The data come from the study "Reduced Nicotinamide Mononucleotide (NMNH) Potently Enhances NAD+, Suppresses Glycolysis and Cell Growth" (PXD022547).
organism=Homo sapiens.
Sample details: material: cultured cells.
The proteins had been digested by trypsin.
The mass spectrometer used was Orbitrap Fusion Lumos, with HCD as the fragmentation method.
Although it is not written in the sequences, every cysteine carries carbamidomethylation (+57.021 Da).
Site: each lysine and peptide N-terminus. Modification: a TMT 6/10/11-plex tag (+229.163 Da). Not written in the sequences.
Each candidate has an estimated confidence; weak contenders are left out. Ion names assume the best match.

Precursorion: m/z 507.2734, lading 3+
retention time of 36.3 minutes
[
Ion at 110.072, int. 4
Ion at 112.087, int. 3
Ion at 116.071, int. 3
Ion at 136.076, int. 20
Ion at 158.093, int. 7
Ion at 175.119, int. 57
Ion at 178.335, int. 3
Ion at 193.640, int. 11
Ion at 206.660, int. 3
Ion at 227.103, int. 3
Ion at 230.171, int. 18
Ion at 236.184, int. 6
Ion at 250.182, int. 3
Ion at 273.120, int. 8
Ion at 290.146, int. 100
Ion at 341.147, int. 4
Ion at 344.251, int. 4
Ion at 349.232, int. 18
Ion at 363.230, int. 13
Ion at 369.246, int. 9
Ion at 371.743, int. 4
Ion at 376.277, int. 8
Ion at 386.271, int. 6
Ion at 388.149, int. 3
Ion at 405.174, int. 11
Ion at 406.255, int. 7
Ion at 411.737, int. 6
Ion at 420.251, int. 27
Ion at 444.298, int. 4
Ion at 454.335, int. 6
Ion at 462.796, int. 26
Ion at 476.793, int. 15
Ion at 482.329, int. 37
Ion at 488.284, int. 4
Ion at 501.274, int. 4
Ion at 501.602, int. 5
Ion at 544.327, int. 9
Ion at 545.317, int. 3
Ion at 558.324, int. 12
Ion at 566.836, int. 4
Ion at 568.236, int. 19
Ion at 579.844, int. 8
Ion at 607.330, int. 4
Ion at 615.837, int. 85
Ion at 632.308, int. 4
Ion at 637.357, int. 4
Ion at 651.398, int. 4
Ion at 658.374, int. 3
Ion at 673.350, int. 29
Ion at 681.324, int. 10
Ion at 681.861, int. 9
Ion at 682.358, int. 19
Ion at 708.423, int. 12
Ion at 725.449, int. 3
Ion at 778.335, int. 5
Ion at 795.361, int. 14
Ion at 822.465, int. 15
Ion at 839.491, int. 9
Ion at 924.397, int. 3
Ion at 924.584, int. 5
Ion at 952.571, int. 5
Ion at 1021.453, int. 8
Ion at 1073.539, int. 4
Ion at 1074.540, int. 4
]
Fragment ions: 175.119: y1 +R | 290.146: y2 +D | 405.174: y3 +N(+0.98) | 568.236: y4 +Y | 681.324: y5 +L | 795.361: y6 +N | 924.397: y7 +E | 1021.453: y8 +P | 386.271: b1 +R | 193.640: b1²⁺ | 250.182: b2²⁺ +L | 725.449: b4 +PE | 363.230: b4²⁺ | 839.491: b5 +N | 420.251: b5²⁺ | 952.571: b6 +L | 476.793: b6²⁺ | 558.324: b7²⁺ +Y | 615.837: b8²⁺ +N(+0.98) | 673.350: b9²⁺ +D | 158.093: y1-NH3 | 273.120: y2-NH3 | 388.149: y3-NH3 | 778.335: y6-NH3 | 482.329: b2-NH3 | 708.423: b4-NH3 | 822.465: b5-NH3 | 411.737: b5-NH3²⁺ | 607.330: b8-NH3²⁺ | 924.584: a6 | 501.274: precursor-H2O³⁺ | 501.602: precursor-NH3³⁺ | 227.103: int(PE) | 341.147: int(PEN) | 112.087: imm. R-NH3 | 136.076: imm. Y | 230.171: whole tag
First choice: RLPENLYN(+0.98)DR, 0.99
Matched intensity: 76%
Bond coverage: 9 of 9
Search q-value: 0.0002
Taxon: Homo sapiens
Neutral mass: 1518.798 Da